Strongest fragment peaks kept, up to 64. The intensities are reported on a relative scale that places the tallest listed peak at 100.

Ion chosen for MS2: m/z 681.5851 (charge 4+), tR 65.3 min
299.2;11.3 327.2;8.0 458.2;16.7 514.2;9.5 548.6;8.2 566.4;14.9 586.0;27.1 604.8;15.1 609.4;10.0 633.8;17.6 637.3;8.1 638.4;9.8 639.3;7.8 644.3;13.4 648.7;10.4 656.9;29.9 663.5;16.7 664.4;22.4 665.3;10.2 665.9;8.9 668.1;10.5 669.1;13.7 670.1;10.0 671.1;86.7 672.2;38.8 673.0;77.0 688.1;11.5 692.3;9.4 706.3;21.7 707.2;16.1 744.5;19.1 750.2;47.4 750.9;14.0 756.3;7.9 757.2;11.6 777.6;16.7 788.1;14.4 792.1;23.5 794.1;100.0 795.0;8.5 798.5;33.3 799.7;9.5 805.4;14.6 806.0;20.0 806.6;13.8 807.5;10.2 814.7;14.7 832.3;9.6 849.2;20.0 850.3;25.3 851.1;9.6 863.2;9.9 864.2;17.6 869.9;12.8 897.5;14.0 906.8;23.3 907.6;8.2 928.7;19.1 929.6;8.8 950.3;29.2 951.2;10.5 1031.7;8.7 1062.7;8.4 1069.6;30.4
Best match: VGGIMGEYSDSDTAGIGPVVLDKEWK
Chance of being right: 0.90
Monoisotopic mass: 2722.3160 Da; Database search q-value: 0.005; Precursor neutral mass: 2722.311 Da; Residues the ladder does not order: V1-I4, G6-E7, Y8-S11, G15-I16, G17-K26
Identified fragments: 586.0 -> y10++, 671.1 -> y12++, 757.2 -> y14++, 814.7 -> y15++, 756.3 -> y21+++, 327.2 -> b4, 458.2 -> b5, 644.3 -> b7, 656.9 -> b13++, 692.3 -> b14++, 777.6 -> b16++

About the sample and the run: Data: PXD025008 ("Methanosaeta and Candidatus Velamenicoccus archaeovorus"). Recorded for this sample: run type: fraction series; organism: Methanosaeta and Candidatus Velamenicoccus archaeovorus (enrichment culture); material: cells; medium: methanogenic medium with limonene as carbon source; fraction: gel slice 10. The digestion used trypsin. Tandem mass spectra were obtained on LTQ Orbitrap Velos by means of CID fragmentation. MS2 resolution: low (0.5 m/z tolerance).